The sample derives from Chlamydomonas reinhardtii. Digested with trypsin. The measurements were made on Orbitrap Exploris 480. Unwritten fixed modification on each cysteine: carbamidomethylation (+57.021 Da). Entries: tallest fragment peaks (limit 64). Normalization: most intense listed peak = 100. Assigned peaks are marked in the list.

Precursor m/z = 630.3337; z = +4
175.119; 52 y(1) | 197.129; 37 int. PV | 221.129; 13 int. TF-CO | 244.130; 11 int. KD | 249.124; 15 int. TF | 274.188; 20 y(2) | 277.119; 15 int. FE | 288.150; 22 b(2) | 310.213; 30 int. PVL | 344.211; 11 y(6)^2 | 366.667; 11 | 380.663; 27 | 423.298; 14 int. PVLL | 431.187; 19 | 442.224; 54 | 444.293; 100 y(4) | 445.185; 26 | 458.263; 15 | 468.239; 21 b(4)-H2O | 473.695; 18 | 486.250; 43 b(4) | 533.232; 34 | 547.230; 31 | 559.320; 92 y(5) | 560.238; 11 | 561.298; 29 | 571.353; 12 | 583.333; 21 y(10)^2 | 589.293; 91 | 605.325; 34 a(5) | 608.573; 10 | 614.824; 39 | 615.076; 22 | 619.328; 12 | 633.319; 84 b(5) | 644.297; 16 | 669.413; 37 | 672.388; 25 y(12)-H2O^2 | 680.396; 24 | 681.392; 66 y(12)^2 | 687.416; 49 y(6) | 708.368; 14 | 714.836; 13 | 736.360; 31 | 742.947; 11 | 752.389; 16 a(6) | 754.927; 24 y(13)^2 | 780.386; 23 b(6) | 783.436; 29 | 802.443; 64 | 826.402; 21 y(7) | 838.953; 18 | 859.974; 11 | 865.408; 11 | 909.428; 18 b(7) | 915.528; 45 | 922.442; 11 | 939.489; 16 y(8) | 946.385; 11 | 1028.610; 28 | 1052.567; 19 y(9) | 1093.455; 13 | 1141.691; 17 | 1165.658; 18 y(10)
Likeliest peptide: RMPTFFETFPVLLLDKDGIVR with an aluminium ion in place of three protons (+23.958 Da); the site is not settled (0.90)
Protein match: Photosystem II CP47 reaction center protein (psbB, P37255) | Residues: 358-378 | Organism: Chlamydomonas reinhardtii | Measured neutral mass: 2517.306 Da